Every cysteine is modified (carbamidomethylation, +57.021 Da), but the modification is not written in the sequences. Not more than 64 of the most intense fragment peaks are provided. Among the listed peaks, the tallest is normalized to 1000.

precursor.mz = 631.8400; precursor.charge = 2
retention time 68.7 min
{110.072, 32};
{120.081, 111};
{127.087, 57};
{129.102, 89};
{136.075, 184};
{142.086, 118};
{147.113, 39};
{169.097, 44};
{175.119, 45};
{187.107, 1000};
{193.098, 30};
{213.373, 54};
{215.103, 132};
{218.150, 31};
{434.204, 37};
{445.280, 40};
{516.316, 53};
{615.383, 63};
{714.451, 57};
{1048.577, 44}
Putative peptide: DVGGGYVVANLAK (secure)
Molecular formula: C56H91N15O18; Calculated monoisotopic mass: 1261.6667 Da; Error: -1.0 ppm; Matched intensity: 77%; Bond coverage: 7 of 12; Observed mass: 1261.665 Da; Order not fixed by the main ion series: D1-V2, G3-Y6, N10-L11
Peak labels: y1-H2O+ 129.102, imm Y 136.075, y1+ 147.113, a2+ 187.107, b2+ 215.103, y2+ 218.150, y4+ 445.280, y5+ 516.316, y6+ 615.383, y7+ 714.451, y11+ 1048.577

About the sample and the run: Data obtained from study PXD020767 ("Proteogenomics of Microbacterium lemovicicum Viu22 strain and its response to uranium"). The sample comes from Microbacterium sp. LEw-1055. Proteins separated by SDS-PAGE, bands sliced and digested with trypsin; peptides analysed by nanoLC-MS/MS on a Q Exactive HF with a 180-min gradient. The sample: strain: Viu22. The enzyme used for digestion was trypsin. Measured on Q Exactive HF.